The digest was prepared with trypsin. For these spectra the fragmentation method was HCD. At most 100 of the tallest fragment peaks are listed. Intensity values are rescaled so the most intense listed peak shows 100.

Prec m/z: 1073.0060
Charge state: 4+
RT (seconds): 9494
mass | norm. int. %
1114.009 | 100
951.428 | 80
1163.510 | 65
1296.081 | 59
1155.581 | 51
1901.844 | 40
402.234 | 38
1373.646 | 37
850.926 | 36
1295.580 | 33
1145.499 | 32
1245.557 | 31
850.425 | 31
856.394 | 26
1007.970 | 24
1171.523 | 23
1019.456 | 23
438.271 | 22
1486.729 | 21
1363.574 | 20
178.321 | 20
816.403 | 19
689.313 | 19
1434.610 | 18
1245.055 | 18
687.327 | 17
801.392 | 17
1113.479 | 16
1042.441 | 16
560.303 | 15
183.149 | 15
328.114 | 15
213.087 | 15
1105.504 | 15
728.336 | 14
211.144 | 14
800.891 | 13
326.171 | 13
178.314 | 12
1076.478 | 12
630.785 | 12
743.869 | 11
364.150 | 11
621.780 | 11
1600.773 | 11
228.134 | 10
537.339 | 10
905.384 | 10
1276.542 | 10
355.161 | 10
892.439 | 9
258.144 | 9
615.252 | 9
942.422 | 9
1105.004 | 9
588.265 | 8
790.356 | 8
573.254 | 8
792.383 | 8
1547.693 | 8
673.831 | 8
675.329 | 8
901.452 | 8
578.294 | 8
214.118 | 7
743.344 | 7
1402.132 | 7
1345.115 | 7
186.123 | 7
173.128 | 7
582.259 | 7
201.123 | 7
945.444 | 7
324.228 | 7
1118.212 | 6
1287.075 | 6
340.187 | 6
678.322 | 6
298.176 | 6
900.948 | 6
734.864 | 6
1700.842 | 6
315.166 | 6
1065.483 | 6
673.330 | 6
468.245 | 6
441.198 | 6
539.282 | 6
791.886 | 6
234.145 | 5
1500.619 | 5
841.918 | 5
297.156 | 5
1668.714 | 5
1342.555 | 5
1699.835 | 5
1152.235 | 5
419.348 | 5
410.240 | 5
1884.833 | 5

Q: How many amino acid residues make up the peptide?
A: It contains 40 residues.

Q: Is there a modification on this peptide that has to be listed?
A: Modifications to report: none.

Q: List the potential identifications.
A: ASDFGHLQYGSPLLNVTFDPDIPEQLASYAHDDDGTPASK - firm

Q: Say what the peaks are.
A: 234.145 is y2 | 402.234 is y4 | 560.303 is y6 | 675.329 is y7 | 790.356 is y8 | 905.384 is y9 | 1042.441 is y10 | 1113.479 is y11 | 1276.542 is y12 | 1363.574 is y13 | 1434.610 is y14 | 1547.693 is y15 | 1901.844 is y18 | 951.428 is y18²⁺ | 1007.970 is y19²⁺ | 1065.483 is y20²⁺ | 1114.009 is y21²⁺ | 1171.523 is y22²⁺ | 1245.055 is y23²⁺ | 1295.580 is y24²⁺ | 1345.115 is y25²⁺ | 1402.132 is y26²⁺ | 615.252 is b6 | 728.336 is b7 | 856.394 is b8 | 1019.456 is b9 | 1076.478 is b10 | 1163.510 is b11 | 582.259 is b11²⁺ | 630.785 is b12²⁺ | 1373.646 is b13 | 687.327 is b13²⁺ | 1486.729 is b14 | 743.869 is b14²⁺ | 1600.773 is b15 | 800.891 is b15²⁺ | 1699.835 is b16 | 850.425 is b16²⁺ | 900.948 is b17²⁺ | 1884.833 is y18-NH3 | 942.422 is y18-H2O²⁺ | 1105.004 is y21-H2O²⁺ | 1105.504 is y21-NH3²⁺ | 1287.075 is y24-NH3²⁺ | 1145.499 is b11-H2O | 573.254 is b11-H2O²⁺ | 621.780 is b12-H2O²⁺ | 678.322 is b13-H2O²⁺ | 734.864 is b14-H2O²⁺ | 791.886 is b15-H2O²⁺ | 792.383 is b15-NH3²⁺ | 841.918 is b16-NH3²⁺ | 892.439 is b17-NH3²⁺ | 173.128 is int. VT-CO | 183.149 is int. PL-CO | 186.123 is int. NV-CO | 201.123 is int. VT | 211.144 is int. PL | 213.087 is int. DP | 214.118 is int. NV | 228.134 is int. LN | 297.156 is int. NVT-H2O | 298.176 is int. SPL | 315.166 is int. NVT | 324.228 is int. PLL | 326.171 is int. PDI | 328.114 is int. DPD | 340.187 is int. IPE | 355.161 is int. PEQ | 364.150 is int. TFD | 438.271 is int. PLLN | 441.198 is int. DPDI | 468.245 is int. IPEQ | 537.339 is int. PLLNV | 539.282 is int. PEQLA | 801.392 is b15²⁺ 13C | 850.926 is b16²⁺ 13C | 901.452 is b17²⁺ 13C | 1245.557 is y23²⁺ 13C | 1296.081 is y24²⁺ 13C | 1700.842 is b16 13C

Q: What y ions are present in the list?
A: y2, y4, y6, y7, y8, y9, y10, y11, y12, y13, y14, y15, y18, y19, y20, y21, y22, y23, y24, y25 and y26.

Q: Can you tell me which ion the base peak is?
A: That's y21²⁺ at m/z 1114.009, in other words the last 21 residues (PDIPEQLASYAHDDDGTPASK), charge 2+.